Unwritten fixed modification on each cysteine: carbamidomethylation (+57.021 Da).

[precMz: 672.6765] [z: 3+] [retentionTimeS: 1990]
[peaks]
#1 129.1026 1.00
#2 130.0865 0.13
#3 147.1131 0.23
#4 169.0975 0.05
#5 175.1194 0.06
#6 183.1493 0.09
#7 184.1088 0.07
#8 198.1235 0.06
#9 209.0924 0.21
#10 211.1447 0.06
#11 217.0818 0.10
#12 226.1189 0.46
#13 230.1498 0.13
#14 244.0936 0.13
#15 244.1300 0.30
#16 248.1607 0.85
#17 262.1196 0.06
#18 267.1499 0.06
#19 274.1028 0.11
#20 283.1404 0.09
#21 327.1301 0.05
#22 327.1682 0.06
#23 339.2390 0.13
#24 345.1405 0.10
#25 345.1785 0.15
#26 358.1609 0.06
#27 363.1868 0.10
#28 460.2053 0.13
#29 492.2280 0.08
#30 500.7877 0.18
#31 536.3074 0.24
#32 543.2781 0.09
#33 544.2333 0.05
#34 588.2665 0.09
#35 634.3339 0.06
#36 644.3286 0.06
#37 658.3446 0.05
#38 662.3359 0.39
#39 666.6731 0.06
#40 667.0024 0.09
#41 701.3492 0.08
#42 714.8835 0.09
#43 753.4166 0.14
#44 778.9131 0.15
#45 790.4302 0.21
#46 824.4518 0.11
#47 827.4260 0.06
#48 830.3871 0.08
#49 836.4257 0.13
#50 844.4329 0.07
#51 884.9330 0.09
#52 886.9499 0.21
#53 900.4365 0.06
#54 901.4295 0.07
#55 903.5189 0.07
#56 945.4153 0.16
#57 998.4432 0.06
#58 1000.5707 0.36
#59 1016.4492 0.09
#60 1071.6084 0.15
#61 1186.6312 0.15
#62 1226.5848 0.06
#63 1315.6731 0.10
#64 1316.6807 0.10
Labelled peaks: y1-H2O+ at 129.1026, y2+ at 248.1607, b2-H2O+ at 226.1189, y6+ at 662.3359, y9+ at 1000.5707, b2+ at 244.1300, y10++ at 536.3074, y1+ at 147.1131, y7+ at 790.4302, y17++ at 886.9499, y9++ at 500.7877, b9+ at 945.4153, y11+ at 1186.6312, b3+ at 345.1785, y15++ at 778.9131, y10+ at 1071.6084, b4+ at 460.2053, internal PLK at 339.2390, y2-H2O+ at 230.1498, y1-NH3+ at 130.0865, y16++ at 836.4257, internal N[Deamidated]GA at 244.0936, internal TN[Deamidated]G at 274.1028, y12+ M+1 at 1316.6807, internal TN[Deamidated] at 217.0818, y12+ at 1315.6731, internal TN[Deamidated]GA at 345.1405, y3+ at 363.1868, b10+ at 1016.4492, internal PL-CO at 183.1493, parent-NH3+++ at 667.0024, y13++ at 714.8835, b6+ at 588.2665, b17++ at 884.9330, b7+ at 701.3492, b8+ at 830.3871, y4+ at 492.2280, y8+ at 903.5189, b3-H2O+ at 327.1682, y18+++ at 634.3339, b10-H2O+ at 998.4432, b12+ at 1226.5848, internal PL at 211.1447, internal LED at 358.1609, parent-H2O+++ at 666.6731, y6-H2O+ at 644.3286, b16++ at 827.4260, y12++ at 658.3446, internal AP at 169.0975
Match: DKTN[Deamidated]GALEDAPLKGLEDTK (firm)
Mods: deamidation on N4
Error: +0.9 ppm
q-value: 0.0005
Species: Homo sapiens
Residues the ladder does not order: G5-A6, G14-L15

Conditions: organism=Homo sapiens. Sample details: material: lens fiber cells; extract: urea-insoluble fraction. Protein cleavage by trypsin. Tandem mass spectra were obtained on Q Exactive by means of HCD fragmentation.